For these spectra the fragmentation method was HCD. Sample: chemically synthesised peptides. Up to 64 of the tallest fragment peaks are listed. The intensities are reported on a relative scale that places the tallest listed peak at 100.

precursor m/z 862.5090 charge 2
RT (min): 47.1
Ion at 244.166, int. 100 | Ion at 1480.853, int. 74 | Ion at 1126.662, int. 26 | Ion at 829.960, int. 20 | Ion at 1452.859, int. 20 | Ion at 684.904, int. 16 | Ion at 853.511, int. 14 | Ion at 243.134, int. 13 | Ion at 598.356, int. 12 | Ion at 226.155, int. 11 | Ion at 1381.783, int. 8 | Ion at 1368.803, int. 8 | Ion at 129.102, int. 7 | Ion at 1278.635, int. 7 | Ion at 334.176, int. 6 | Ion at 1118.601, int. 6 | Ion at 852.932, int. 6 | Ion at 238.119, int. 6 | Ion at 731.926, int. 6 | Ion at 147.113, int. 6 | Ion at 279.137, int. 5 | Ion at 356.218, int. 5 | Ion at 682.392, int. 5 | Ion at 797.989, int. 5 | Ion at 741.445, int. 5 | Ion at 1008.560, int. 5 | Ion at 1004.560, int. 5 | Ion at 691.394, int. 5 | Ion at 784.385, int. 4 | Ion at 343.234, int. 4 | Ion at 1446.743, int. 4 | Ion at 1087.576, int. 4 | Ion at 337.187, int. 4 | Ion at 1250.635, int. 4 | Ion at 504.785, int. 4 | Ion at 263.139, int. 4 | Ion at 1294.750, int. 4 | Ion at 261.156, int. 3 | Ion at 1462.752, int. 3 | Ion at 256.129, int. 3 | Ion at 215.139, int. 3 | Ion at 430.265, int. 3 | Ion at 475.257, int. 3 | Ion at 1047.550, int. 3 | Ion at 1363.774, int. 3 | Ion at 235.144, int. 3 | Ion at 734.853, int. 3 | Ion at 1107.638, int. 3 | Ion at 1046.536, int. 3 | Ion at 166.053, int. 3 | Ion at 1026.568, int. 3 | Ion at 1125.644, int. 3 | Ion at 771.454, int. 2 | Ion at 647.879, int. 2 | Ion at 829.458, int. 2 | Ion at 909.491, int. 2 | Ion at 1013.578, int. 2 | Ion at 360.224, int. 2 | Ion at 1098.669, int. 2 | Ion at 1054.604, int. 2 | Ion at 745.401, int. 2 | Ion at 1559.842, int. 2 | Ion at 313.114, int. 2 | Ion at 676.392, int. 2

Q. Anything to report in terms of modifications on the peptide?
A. No modifications to list.

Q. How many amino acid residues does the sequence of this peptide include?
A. Residue count: 16.

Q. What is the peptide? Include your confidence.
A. ELLPVFRSALPASVPK [99%]

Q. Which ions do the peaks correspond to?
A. 244.166: y2, 1480.853: b14, 1126.662: b10, 1452.859: a14, 684.904: y13²⁺, 853.511: precursor-H2O²⁺, 243.134: b2, 598.356: y6, 226.155: y2-H2O, 1381.783: b13, 1368.803: y13, 129.102: y1-H2O, 238.119: internal-PAS-H2O, 731.926: b14-H2O²⁺, 147.113: y1, 356.218: b3, 682.392: b13-H2O²⁺, 797.989: y15²⁺, 741.445: y14²⁺, 691.394: b13²⁺, 343.234: y3, 1294.750: b12, 256.129: internal-PAS, 215.139: a2, 430.265: y4, 1363.774: b13-H2O, 647.879: b12²⁺, 1013.578: b9, 1098.669: a10, 676.392: y13-NH3²⁺

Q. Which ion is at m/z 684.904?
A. At m/z 684.904: y13²⁺, corresponding to the last 13 residues (PVFRSALPASVPK), charge 2+.

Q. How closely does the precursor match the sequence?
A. A theoretical m/z of 862.5089 puts the error at +0.1 ppm.